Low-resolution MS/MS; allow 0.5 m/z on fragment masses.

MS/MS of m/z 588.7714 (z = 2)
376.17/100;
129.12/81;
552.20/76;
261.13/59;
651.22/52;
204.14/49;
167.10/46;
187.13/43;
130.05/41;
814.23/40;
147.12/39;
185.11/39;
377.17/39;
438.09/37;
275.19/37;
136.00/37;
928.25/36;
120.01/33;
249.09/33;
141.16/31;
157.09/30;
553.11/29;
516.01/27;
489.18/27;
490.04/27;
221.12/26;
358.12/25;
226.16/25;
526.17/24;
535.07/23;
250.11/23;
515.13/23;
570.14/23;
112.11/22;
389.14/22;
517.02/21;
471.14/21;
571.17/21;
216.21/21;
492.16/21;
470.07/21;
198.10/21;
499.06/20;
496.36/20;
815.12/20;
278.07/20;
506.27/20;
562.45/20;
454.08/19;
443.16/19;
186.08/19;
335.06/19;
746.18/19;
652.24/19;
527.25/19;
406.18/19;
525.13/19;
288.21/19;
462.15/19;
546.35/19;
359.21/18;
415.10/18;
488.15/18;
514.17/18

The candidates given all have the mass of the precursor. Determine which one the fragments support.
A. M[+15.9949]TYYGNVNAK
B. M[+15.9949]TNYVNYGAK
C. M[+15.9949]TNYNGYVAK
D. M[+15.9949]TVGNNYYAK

The answer is M[+15.9949]TNYVNYGAK, option B. b and y ion matches: 5 for A, 10 for B, 7 for C and 5 for D.

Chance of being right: 0.95
Not ruled out: M[+15.9949]TNYVNYAGK (0.05)
Fragment ions for the first candidate:
a1 120.01
imm. Y 136.00
y1 147.12
a2 221.12
b2 249.09
y3 275.19
a3 335.06
y4 438.09
y9++ 515.13
b4 526.17
y5 552.20
y5 iso1 553.11
y6 651.22
y6 iso1 652.24
y7 814.23
y7 iso1 815.12
y8 928.25